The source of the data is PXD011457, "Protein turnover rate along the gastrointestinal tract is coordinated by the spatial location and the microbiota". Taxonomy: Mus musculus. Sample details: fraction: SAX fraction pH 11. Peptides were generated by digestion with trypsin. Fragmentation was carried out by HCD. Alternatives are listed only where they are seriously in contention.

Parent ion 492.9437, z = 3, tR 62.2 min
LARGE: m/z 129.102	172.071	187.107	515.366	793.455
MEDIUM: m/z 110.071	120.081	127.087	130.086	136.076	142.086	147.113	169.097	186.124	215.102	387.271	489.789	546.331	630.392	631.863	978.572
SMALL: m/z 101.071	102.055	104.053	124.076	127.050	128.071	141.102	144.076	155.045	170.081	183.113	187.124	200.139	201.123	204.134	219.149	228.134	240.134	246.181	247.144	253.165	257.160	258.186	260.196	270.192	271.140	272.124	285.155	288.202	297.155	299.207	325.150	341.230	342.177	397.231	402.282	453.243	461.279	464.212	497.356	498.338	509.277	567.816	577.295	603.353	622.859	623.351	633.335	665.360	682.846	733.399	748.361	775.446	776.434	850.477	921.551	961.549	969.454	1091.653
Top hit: DVGNIGKYDIRVK
Match confidence: very high, 99%
Calculated monoisotopic mass: 1475.8096 Da
Precursor mass error: -0.2 ppm
Stretches of unproven order: D1-V2
Interpreted peaks:
a2 187.107
y4 515.366
y1-H2O 129.102
y6 793.455
internal GN 172.071
y8 978.572
y11^2 631.863
b2 215.102
internal GK 186.124
y5 630.392
y8^2 489.789
y1 147.113
y1-NH3 130.086
y9^2 546.331
Y immonium 136.076
y7 921.551
y4^2 258.186
y3 402.282
internal NI-CO 200.139
internal GNI 285.155
y7^2 461.279
y11-NH3^2 623.351
y4-NH3 498.338
y2 246.181
internal GNIG 342.177
internal IR 270.192
internal GKYD 464.212
y10^2 603.353
y9 1091.653
y8-NH3 961.549
y11-H2O^2 622.859
internal NI 228.134
internal IGK 299.207
y6-NH3 776.434
y6^2 397.231
y4-H2O 497.356
b3 272.124
y6-H2O 775.446
internal GN-CO 144.076
internal VGN 271.140